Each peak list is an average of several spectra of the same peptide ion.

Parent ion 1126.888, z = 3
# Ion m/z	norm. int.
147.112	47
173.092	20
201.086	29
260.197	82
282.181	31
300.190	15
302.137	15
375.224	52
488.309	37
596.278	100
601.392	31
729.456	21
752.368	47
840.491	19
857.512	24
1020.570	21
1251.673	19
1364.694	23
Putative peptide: SALEEQLQQIRAETEC(+57.02)QNTEYQQLLDIK 90%
Modified residues: carbamidomethylation on C16
Organism: Homo sapiens
What each peak is:
- 147.112: y1
- 173.092: int. AE-CO
- 201.086: int. AE
- 260.197: y2
- 302.137: int. AET
- 375.224: y3
- 488.309: y4
- 601.392: y5
- 729.456: y6
- 840.491: y7-NH3
- 857.512: y7
- 1020.570: y8
- 1364.694: y11

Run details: Sampled organism(s): Homo sapiens. Precursor fragmentation: HCD.